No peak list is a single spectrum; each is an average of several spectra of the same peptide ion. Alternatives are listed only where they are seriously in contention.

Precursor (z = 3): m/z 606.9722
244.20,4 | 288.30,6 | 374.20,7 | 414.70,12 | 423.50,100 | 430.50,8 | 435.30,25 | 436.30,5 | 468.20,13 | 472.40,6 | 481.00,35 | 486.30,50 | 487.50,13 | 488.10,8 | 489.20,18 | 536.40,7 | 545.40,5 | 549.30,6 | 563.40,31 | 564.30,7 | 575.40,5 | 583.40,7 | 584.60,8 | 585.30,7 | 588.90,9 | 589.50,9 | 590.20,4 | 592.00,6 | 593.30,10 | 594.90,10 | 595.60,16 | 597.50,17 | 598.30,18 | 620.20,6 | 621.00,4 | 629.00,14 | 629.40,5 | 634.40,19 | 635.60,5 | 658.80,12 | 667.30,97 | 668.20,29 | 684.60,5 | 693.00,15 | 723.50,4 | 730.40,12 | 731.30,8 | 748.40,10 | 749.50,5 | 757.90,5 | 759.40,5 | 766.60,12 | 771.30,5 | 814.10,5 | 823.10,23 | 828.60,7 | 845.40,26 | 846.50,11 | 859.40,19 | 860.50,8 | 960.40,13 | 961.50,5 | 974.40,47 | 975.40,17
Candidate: KDELPFEDPNAQFIR
P(correct): 0.99
Modifications: none
Order not fixed by the main ion series: K1-D2, E3-L4
Assigned peaks:
288.30 y2
435.30 y3
563.40 y4
634.40 y5
748.40 y6
845.40 y7
423.50 y7^2+
960.40 y8
481.00 y8^2+
667.30 y11^2+
244.20 b2
486.30 b4
583.40 b5
730.40 b6
859.40 b7
974.40 b8
593.30 b10^2+
629.00 b11^2+
693.00 b12^2+
766.60 b13^2+
823.10 b14^2+
468.20 b4-H2O
436.30 y3 13C
564.30 y4 13C
635.60 y5 13C
749.50 y6 13C
846.50 y7 13C
860.50 b7 13C
961.50 y8 13C
975.40 b8 13C

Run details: In terms of species, the sample is from Schizosaccharomyces pombe. The method of fragmentation was CID. Fragment tolerance: 0.5 m/z.